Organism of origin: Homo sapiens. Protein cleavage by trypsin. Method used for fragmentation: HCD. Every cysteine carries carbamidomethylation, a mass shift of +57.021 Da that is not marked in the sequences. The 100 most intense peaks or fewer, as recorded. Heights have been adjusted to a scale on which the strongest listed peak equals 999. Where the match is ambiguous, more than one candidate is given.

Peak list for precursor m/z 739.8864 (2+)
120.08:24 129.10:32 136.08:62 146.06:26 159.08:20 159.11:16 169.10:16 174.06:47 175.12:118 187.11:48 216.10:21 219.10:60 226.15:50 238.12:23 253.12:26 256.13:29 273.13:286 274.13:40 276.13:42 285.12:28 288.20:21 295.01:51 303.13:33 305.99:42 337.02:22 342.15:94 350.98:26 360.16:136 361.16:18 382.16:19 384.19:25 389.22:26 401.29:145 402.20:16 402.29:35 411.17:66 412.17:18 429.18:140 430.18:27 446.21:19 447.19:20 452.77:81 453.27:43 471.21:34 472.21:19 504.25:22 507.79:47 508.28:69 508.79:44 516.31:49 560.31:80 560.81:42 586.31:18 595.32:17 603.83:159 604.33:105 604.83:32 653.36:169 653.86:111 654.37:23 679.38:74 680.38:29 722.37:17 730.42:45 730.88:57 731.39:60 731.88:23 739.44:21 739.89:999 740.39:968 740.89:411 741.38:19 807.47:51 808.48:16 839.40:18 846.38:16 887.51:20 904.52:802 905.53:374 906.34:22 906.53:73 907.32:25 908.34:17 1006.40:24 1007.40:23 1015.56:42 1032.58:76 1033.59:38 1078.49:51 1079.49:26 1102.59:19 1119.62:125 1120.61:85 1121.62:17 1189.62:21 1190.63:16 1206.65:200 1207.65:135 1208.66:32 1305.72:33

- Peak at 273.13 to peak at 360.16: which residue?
  Difference 87.03, in line with serine (S) (residue mass 87.03).

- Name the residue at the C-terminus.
  Arginine, symbol R.

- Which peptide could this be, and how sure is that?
  #1 (+42.01)-MVSSQPKYDLIR, 99%

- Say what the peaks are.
  739.89 (prec++), 740.39 (prec++ 13C), 904.52 (y7+), 740.89 (prec++ 13C2), 905.53 (y7+ 13C), 273.13 (b2+), 1206.65 (y10+), 653.36 (y11++), 603.83 (y10++), 401.29 (y3+), 429.18 (b4-H2O+), 360.16 (b3+), 1207.65 (y10+ 13C), 1119.62 (y9+), 175.12 (y1+), 653.86 (y11++ 13C), 604.33 (y10++ 13C), 342.15 (b3-H2O+), 1120.61 (y9+ 13C), 452.77 (y7++), 560.31 (y9++), 1032.58 (y8+), 679.38 (y5+), 906.53 (y7+ 13C2), 508.28 (y8-NH3++), 136.08 (Imm-Y), 731.39 (prec-H2O++ 13C), 730.88 (prec-H2O++), 807.47 (y6+), 1078.49 (b9+), 226.15 (PK internal), 516.31 (y4+), 187.11 (VS internal), 174.06 (b1+), 507.79 (y8-H2O++), 730.42 (PKYDLI internal), 508.79 (y8-NH3++ 13C), 453.27 (y7++ 13C), 560.81 (y9++ 13C), 1015.56 (y8-NH3+), 274.13 (b2+ 13C), 1033.59 (y8+ 13C), 402.29 (y3+ 13C), 303.13 (SSQ internal), 1305.72 (y11+), 604.83 (y10++ 13C2), 1208.66 (y10+ 13C2), 680.38 (y5+ 13C), 285.12 (SSQ-H2O internal), 430.18 (b4-H2O+ 13C), 146.06 (a1+), 1079.49 (b9+ 13C), 389.22 (PKY internal), 654.37 (y11++ 13C2), 504.25 (PKYD internal), 216.10 (SQ internal), 288.20 (y2+), 1189.62 (y10-NH3+), 447.19 (b4+), 887.51 (y7-NH3+), 741.38 (prec++ 13C3), 1102.59 (y9-NH3+), 361.16 (b3+ 13C), 1121.62 (y9+ 13C2), 595.32 (y10-NH3++), 402.20 (VSSQ internal), 159.11 (VS-CO internal), 169.10 (VS-H2O internal), 808.48 (y6+ 13C)

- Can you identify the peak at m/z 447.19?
  The ion observed at m/z 447.19 is b4+. It represents the first 4 residues (MVSS), charge 1+.

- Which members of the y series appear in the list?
  y1, y2, y3, y4, y5, y6, y7, y8, y9, y10 and y11.

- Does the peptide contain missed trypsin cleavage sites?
  No cut occurred after K7, so the count is 1.

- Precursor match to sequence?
  Calculated m/z 739.8872 implies an error of -1.1 ppm.